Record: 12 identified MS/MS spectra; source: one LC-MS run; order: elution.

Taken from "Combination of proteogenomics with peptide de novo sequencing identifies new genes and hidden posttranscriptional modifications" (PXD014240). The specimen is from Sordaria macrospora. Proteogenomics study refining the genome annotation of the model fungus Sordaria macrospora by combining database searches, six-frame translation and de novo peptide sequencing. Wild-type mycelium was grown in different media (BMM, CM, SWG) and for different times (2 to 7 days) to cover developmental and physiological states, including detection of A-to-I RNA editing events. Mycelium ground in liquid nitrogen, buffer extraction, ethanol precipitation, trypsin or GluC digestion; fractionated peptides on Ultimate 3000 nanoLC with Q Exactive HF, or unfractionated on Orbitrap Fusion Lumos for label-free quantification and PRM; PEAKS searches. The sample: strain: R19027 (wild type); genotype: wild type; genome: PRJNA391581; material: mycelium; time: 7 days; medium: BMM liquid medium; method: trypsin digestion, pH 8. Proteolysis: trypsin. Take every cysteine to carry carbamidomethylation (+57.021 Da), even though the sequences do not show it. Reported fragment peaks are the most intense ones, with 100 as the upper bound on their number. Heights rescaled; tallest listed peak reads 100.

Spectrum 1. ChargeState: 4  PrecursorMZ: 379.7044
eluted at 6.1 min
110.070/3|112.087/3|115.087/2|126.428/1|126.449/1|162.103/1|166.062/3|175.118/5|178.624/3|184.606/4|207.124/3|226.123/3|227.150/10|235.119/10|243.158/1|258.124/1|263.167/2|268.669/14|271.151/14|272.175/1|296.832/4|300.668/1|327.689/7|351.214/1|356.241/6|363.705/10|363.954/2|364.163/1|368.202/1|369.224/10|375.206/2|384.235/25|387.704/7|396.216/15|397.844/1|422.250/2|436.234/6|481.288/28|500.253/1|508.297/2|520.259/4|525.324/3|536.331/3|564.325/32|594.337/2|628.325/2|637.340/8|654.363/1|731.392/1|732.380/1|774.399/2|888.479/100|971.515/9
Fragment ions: 175.118 y1 +R, 272.175 y2 +P, 369.224 y3 +P, 525.324 y4 +R, 263.167 y4^2+, 654.363 y5 +E, 327.689 y5^2+, 396.216 y6^2+ +H, 888.479 y7 +P, 296.832 y7^3+, 271.151 b3 +GGR, 384.235 b4 +L, 481.288 b5 +P, 628.325 b6 +M[+15.9949], 351.214 y3-18, 508.297 y4-17, 637.340 y5-17, 774.399 y6-17, 387.704 y6-17^2+, 436.234 y7-17^2+, 971.515 y8-64, 564.325 b6-64, 243.158 a3, 356.241 a4, 363.705 p-64^4+, 375.206 p-18^4+, 207.124 internal-PH-28, 235.119 internal-PH, 364.163 internal-PHE, 520.259 internal-PHER, 110.070 imm. H, 112.087 imm. R-17, 363.954 p-64^4+ iso1
Top hit: GGRLPM[+15.9949]PHERPPR (confident)
Species: Sordaria macrospora

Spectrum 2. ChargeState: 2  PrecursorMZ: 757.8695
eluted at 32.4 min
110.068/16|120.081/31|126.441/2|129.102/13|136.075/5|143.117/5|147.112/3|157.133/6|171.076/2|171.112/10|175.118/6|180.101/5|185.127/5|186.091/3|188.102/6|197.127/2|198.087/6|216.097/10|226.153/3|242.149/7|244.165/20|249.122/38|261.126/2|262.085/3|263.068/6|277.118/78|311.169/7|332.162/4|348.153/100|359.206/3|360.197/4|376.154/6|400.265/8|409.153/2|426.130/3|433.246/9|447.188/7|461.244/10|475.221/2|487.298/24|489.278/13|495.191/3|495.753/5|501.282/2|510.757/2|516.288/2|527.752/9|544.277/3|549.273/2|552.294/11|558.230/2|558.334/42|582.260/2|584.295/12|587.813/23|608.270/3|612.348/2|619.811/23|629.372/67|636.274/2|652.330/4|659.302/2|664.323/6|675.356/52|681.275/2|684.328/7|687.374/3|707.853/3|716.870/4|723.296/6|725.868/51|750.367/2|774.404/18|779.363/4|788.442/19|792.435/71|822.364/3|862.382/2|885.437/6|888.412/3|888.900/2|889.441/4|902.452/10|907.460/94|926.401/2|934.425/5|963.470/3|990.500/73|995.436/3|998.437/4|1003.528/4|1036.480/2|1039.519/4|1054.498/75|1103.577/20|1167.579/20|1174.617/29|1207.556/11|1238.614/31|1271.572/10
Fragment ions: 147.112 y1 +K, 244.165 y2 +P, 400.265 y3 +R, 487.298 y4 +S, 558.334 y5 +A, 629.372 y6 +A, 792.435 y7 +Y, 907.460 y8 +D, 1054.498 y9 +M[+15.9949], 527.752 y9^2+, 1167.579 y10 +L, 584.295 y10^2+, 1238.614 y11 +A, 619.811 y11^2+, 684.328 y12^2+ +E, 277.118 b2 +FE, 348.153 b3 +A, 608.270 b5 +LM[+15.9949], 723.296 b6 +D, 1271.572 b11, 129.102 y1-18, 226.153 y2-18, 612.348 y6-17, 889.441 y8-18, 990.500 y9-64, 1036.480 y9-18, 495.753 y9-64^2+, 1103.577 y10-64, 552.294 y10-64^2+, 1174.617 y11-64, 587.813 y11-64^2+, 652.330 y12-64^2+, 544.277 b5-64, 659.302 b6-64, 822.364 b7-64, 249.122 a2, 725.868 p-64^2+, 157.133 internal-AL-28, 185.127 internal-AL, 261.126 internal-LM[+15.9949], 263.068 internal-M[+15.9949]D, 332.162 internal-ALM[+15.9949], 376.154 internal-LM[+15.9949]D, 426.130 internal-M[+15.9949]DY, 447.188 internal-ALM[+15.9949]D, 120.081 imm. F, 136.075 imm. Y
Top hit: FEALM[+15.9949]DYAASRPK (confident)
Species: Sordaria macrospora

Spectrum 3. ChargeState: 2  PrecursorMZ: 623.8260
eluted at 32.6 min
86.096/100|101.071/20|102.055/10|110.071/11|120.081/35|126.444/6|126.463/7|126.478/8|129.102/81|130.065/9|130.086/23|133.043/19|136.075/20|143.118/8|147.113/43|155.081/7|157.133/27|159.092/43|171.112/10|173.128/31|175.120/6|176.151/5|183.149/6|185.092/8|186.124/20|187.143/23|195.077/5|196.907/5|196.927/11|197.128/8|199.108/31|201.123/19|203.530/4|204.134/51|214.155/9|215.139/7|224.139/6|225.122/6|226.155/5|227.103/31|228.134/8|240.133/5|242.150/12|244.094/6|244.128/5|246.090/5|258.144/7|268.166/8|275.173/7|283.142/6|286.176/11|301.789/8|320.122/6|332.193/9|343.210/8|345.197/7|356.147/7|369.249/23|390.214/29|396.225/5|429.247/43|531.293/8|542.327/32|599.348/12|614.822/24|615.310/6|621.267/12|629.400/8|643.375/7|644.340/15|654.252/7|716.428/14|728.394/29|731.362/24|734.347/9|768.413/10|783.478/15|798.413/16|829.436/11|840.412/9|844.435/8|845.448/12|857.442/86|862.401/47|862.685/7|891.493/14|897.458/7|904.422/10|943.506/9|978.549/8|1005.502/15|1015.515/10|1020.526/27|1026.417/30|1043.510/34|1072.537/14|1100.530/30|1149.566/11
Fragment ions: 147.113 y1 +K, 204.134 y2 +G, 390.214 y3 +W, 599.348 b5, 728.394 b6 +E, 857.442 b7 +E, 1043.510 b8 +W, 1100.530 b9 +G, 129.102 y1-18, 130.086 y1-17, 186.124 y2-18, 1072.537 y9-18, 840.412 b7-17, 829.436 a7, 1015.515 a8, 614.822 p-18^2+, 615.310 p-17^2+, 86.096 imm. L/I, 102.055 imm. E, 159.092 imm. W
Top hit: RSEILEEWGK (confident)
Species: Sordaria macrospora

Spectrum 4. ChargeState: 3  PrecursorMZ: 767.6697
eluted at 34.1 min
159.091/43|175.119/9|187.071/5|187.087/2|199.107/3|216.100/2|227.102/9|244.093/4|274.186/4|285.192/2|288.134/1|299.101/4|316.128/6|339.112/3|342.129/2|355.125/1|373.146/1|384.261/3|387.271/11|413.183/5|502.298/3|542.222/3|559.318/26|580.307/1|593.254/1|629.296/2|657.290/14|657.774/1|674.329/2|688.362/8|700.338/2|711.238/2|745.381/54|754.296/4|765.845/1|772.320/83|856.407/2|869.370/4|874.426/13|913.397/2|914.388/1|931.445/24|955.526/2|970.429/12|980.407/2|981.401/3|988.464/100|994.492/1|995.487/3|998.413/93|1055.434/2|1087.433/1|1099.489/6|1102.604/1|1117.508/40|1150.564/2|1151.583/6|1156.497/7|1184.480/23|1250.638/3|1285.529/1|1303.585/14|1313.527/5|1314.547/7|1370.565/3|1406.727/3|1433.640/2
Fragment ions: 175.119 y1 +R, 274.186 y2 +V, 387.271 y3 +I, 502.298 y4 +D, 559.318 y5 +G, 688.362 y6 +E, 745.381 y7 +G, 874.426 y8 +E, 931.445 y9 +G, 988.464 y10 +G, 1117.508 y11 +E, 1303.585 y12 +W, 657.290 b6, 772.320 b7 +D, 869.370 b8 +P, 998.413 b9 +E, 1184.480 b10 +W, 1313.527 b11 +E, 1370.565 b12 +G, 856.407 y8-18, 1099.489 y11-18, 980.407 b9-18, 981.401 b9-17, 1055.434 b20-17^2+, 629.296 a6, 1156.497 a10, 187.071 internal-GE, 199.107 internal-PE-28, 227.102 internal-PE, 244.093 internal-EN, 288.134 internal-EW-28, 316.128 internal-EW, 342.129 internal-EDP, 373.146 internal-WEG, 413.183 internal-PEW, 542.222 internal-PEWE, 159.091 imm. W
Top hit: ARENGEDPEWEGGEGEGDIVR (confident)
Species: Sordaria macrospora

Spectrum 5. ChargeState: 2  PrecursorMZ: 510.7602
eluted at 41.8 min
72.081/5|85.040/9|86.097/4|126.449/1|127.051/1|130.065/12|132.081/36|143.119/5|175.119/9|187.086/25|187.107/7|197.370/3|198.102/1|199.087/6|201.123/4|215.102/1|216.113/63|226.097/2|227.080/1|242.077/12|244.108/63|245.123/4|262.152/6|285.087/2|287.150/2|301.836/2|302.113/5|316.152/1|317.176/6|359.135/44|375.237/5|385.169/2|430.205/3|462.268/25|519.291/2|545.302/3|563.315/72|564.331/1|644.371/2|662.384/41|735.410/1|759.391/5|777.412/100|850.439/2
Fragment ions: 175.119 y1 +R, 262.152 y2 +S, 375.237 y3 +I, 462.268 y4 +S, 563.315 y5 +T, 662.384 y6 +V, 777.412 y7 +D, 244.108 b2 +GW, 359.135 b3 +D, 245.123 y2-17, 545.302 y5-18, 644.371 y6-18, 226.097 b2-18, 216.113 a2, 187.107 internal-DV-28, 201.123 internal-VT, 215.102 internal-DV, 302.113 internal-WD, 316.152 internal-DVT, 72.081 imm. V, 86.097 imm. L/I
Top hit: GWDVTSISR (confident)
Species: Sordaria macrospora

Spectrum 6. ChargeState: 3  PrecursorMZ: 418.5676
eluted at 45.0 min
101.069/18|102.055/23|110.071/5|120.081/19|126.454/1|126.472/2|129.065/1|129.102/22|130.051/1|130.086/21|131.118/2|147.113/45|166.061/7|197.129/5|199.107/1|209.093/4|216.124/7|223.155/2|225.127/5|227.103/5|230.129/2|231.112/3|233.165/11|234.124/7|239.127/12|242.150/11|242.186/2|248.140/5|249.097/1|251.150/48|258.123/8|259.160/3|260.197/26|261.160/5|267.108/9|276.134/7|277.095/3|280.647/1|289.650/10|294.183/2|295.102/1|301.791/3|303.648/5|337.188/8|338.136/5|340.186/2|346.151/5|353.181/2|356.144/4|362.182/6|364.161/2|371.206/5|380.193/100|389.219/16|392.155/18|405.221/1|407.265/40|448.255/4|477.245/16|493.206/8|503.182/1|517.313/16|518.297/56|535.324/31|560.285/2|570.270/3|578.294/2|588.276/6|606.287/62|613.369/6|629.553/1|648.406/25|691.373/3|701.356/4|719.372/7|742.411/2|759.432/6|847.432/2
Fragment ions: 147.113 y1 +K, 260.197 y2 +L, 407.265 y3 +F, 535.324 y4 +Q, 648.406 y5 +L, 251.150 b2 +IH, 380.193 b3 +E, 477.245 b4 +P, 239.127 b4^2+, 606.287 b5 +E, 303.648 b5^2+, 719.372 b6 +L, 847.432 b7 +Q, 129.102 y1-18, 130.086 y1-17, 242.186 y2-18, 517.313 y4-18, 518.297 y4-17, 759.432 y6-18, 362.182 b3-18, 588.276 b5-18, 701.356 b6-18, 223.155 a2, 578.294 a5, 691.373 a6, 199.107 internal-EP-28, 209.093 internal-EP-18, 227.103 internal-EP, 233.165 internal-FL-28, 242.150 internal-LQ, 248.140 internal-QF-28, 249.097 internal-HE-18, 261.160 internal-FL, 267.108 internal-HE, 276.134 internal-QF, 338.136 internal-EPE-18, 340.186 internal-PEL, 346.151 internal-HEP-18, 356.144 internal-EPE, 364.161 internal-HEP, 389.219 internal-LQF, 493.206 internal-HEPE, 102.055 imm. E, 110.071 imm. H, 120.081 imm. F
Top hit: IHEPELQFLK (confident)
Species: Sordaria macrospora

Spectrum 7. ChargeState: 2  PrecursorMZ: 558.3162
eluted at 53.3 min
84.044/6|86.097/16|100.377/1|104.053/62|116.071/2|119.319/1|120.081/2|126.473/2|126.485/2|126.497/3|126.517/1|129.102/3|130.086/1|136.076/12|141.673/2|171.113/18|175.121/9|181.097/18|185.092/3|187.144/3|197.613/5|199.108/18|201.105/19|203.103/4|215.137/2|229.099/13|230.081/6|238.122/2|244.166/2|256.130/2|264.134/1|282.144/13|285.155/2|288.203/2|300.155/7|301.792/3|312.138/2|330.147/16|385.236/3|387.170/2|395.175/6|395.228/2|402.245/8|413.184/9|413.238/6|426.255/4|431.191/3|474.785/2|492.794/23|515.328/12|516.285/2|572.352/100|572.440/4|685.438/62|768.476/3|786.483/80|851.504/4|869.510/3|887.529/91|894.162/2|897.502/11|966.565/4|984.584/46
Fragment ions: 175.121 y1 +R, 288.203 y2 +L, 402.245 y3 +N, 515.328 y4 +I, 572.352 y5 +G, 685.438 y6 +L, 786.483 y7 +T, 887.529 y8 +T, 984.584 y9 +P, 492.794 y9^2+, 229.099 b2 +MP, 330.147 b3 +T, 431.191 b4 +T, 768.476 y7-18, 385.236 y7-17^2+, 869.510 y8-18, 966.565 y9-18, 312.138 b3-18, 413.184 b4-18, 201.105 a2, 171.113 internal-LG, 181.097 internal-PT-18, 185.092 internal-TT-18, 187.144 internal-TL-28, 199.108 internal-PT, 203.103 internal-TT, 215.137 internal-TL, 282.144 internal-PTT-18, 285.155 internal-GIN, 300.155 internal-PTT, 413.238 internal-PTTL, 86.097 imm. L/I, 104.053 imm. M
Top hit: MPTTLGINLR (confident)
Species: Sordaria macrospora

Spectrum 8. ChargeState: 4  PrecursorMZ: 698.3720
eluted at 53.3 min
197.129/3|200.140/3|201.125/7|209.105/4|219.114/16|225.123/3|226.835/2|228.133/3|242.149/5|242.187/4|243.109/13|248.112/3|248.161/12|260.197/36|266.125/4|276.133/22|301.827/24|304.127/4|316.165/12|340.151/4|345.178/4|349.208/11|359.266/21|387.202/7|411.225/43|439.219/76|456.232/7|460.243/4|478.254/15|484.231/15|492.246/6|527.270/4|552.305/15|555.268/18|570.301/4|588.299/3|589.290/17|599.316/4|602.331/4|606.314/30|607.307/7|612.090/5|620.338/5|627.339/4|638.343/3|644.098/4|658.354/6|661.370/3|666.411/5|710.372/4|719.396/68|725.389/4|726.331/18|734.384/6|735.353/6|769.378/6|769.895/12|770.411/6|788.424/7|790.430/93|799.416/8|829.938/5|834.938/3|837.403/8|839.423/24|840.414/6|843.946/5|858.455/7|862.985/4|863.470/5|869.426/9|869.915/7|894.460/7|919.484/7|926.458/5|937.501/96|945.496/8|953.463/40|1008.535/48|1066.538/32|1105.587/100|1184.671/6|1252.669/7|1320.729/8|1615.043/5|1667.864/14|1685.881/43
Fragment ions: 248.161 y2 +TK, 349.208 y3 +T, 478.254 y4 +E, 606.314 y5 +Q, 719.396 y6 +I, 790.430 y7 +A, 937.501 y8 +F, 1008.535 y9 +A, 1105.587 y10 +P, 1252.669 y11 +F, 219.114 b2 +AF, 276.133 b3 +G, 484.231 b5 +AH, 555.268 b6 +A, 726.331 b8 +GN, 839.423 b9 +L, 953.463 b10 +N, 1066.538 b11 +L, 1685.881 b16, 460.243 y4-18, 588.299 y5-18, 589.290 y5-17, 387.202 y7-17^2+, 919.484 y8-18, 1667.864 b16-18, 834.938 b16-17^2+, 456.232 a5, 527.270 a6, 200.140 internal-NL-28, 209.105 internal-AH, 228.133 internal-NL, 242.149 internal-IQ, 242.187 internal-LK, 243.109 internal-AGN, 266.125 internal-GAH, 316.165 internal-FPA, 345.178 internal-KTD, 492.246 internal-TDKF
Top hit: AFGAHAGNLNLKTDKFPAFAIQETTK (confident)
Species: Sordaria macrospora

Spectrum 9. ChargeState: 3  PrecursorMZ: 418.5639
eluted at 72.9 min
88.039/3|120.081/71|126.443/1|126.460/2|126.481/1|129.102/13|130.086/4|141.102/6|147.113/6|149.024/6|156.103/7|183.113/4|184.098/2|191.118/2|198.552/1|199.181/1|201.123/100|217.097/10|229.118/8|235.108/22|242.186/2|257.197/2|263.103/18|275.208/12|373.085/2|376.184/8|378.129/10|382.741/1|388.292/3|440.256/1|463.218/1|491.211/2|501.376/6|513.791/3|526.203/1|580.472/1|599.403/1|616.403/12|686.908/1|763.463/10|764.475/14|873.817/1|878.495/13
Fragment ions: 147.113 y1 +K, 275.208 y2 +K, 388.292 y3 +I, 501.376 y4 +L, 616.403 y5 +D, 763.463 y6 +F, 878.495 y7 +D, 229.118 b2 +DI, 376.184 b3 +F, 491.211 b4 +D, 129.102 y1-18, 130.086 y1-17, 257.197 y2-18, 88.039 a1, 201.123 a2, 463.218 a4, 235.108 internal-FD-28, 242.186 internal-IK, 263.103 internal-FD, 378.129 internal-DFD, 120.081 imm. F
Top hit: DIFDFDLIKK (confident)
Species: Sordaria macrospora

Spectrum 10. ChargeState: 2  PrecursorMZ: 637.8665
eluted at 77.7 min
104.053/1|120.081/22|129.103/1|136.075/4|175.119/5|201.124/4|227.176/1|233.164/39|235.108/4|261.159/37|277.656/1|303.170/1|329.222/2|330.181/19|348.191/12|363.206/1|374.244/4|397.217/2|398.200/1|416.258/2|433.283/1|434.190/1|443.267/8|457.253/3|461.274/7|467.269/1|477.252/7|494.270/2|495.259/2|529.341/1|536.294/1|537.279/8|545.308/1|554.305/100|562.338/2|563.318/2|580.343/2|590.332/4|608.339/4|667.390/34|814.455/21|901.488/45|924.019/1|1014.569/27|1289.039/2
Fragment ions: 175.119 y1 +R, 457.253 y4 +PNA, 554.305 y5 +P, 277.656 y5^2+, 667.390 y6 +L, 814.455 y7 +F, 901.488 y8 +S, 1014.569 y9 +L, 261.159 b2 +LF, 374.244 b3 +L, 461.274 b4 +S, 608.339 b5 +F, 537.279 y5-17, 443.267 b4-18, 590.332 b5-18, 233.164 a2, 433.283 a4, 201.124 internal-LS, 235.108 internal-SF, 330.181 internal-FLS-18, 348.191 internal-FLS, 495.259 internal-FLSF, 120.081 imm. F
Top hit: LFLSFLPPNAR (confident)
Species: Sordaria macrospora

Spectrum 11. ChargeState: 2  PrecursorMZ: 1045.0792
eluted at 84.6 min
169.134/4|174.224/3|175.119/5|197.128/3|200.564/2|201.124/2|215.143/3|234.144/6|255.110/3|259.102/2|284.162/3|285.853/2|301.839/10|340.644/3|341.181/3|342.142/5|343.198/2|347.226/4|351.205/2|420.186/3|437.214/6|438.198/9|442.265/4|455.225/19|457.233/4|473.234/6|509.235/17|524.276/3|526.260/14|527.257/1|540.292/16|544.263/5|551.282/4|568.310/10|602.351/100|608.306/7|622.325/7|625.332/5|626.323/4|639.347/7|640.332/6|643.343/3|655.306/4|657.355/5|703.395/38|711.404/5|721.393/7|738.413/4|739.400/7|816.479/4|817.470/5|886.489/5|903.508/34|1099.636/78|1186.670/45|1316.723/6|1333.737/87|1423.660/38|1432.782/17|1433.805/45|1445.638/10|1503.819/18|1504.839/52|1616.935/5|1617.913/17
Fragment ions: 234.144 y2 +SK, 347.226 y3 +L, 602.351 y6 +PSA, 703.395 y7 +T, 816.479 y8 +L, 1099.636 y11 +PVS, 1333.737 y13 +FS, 1432.782 y14 +V, 1503.819 y15 +A, 1616.935 y16 +L, 201.124 b2 +LS, 473.234 b5 +NGT, 657.355 b7 +LA, 903.508 b9 +VF, 886.489 y9-17, 1316.723 y13-17, 455.225 b5-18, 568.310 b6-18, 639.347 b7-18, 640.332 b7-17, 738.413 b8-18, 739.400 b8-17, 169.134 internal-PV-28, 197.128 internal-PV, 259.102 internal-SNG, 284.162 internal-SPV, 343.198 internal-GTLA
Top hit: LSNGTLAVFSPVSLTPSALSK (confident)
Species: Sordaria macrospora

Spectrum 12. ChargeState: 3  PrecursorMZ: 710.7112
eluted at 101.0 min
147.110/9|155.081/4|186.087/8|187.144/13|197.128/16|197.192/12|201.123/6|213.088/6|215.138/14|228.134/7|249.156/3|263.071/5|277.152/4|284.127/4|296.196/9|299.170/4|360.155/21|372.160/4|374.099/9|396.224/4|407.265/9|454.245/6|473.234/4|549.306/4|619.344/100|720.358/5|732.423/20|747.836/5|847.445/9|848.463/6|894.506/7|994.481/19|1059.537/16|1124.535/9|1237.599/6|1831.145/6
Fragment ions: 147.110 y1 +K, 407.265 y3 +FI, 619.344 y5 +PD, 732.423 y6 +I, 847.445 y7 +D, 994.481 y8 +M[+15.9949], 215.138 b2 +IT, 894.506 b9, 197.128 b2-18, 296.196 b3-18, 187.144 a2, 155.081 internal-GP, 186.087 internal-QG, 201.123 internal-TV, 213.088 internal-PD, 228.134 internal-VQ, 299.170 internal-LGQ, 360.155 internal-PDF, 396.224 internal-QGPL, 473.234 internal-IPDF
Top hit: ITVQGPLGQLEM[+15.9949]DIPDFIK (probable)
Species: Sordaria macrospora